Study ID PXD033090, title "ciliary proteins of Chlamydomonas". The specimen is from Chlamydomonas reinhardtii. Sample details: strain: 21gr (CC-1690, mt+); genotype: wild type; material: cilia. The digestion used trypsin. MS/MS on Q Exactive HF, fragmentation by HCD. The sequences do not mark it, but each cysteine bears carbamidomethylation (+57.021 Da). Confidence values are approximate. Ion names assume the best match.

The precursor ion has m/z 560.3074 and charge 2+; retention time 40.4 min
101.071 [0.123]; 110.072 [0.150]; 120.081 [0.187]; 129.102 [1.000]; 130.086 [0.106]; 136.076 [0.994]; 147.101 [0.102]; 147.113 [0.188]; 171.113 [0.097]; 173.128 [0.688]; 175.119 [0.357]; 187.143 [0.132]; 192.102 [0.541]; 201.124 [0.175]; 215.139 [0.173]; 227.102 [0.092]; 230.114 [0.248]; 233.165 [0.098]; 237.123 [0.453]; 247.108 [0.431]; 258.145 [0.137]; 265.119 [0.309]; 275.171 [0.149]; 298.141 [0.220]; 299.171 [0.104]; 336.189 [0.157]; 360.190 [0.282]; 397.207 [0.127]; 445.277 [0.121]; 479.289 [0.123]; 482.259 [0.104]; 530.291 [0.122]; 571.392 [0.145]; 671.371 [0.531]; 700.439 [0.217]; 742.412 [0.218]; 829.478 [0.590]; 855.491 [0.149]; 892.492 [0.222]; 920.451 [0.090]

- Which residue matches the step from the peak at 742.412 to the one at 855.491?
  Difference 113.079, in line with leucine or isoleucine (L/I) (residue mass 113.084).

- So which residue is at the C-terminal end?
  Lysine, written K.

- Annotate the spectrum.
  147.11 [y1 +K], 275.17 [y2 +Q], 445.28 [y4 +AV], 671.37 [y6 +PE], 336.19 [y6++], 742.41 [y7 +A], 855.49 [y8 +L], 265.12 [b2 +YT], 129.10 [y1-H2O], 130.09 [y1-NH3], 258.15 [y2-NH3], 247.11 [b2-H2O], 360.19 [b3-H2O], 237.12 [a2], 171.11 [internal AV], 187.14 [internal TL-CO], 215.14 [internal TL], 227.10 [internal PE], 298.14 [internal APE], 299.17 [internal AVQ], 397.21 [internal PEAV], 101.07 [imm(Q)], 136.08 [imm(Y)]

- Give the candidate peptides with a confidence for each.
  YTLAPEAVQK (confidence 99%)

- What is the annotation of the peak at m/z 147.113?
  For m/z 147.113, the assignment is y1: the last residue (K), charge 1+.

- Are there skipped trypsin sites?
  The peptide contains none.

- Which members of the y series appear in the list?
  y1, y2, y4, y6, y7 and y8.

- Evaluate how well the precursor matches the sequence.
  Since the calculated m/z is 560.3059, the error works out to +2.7 ppm.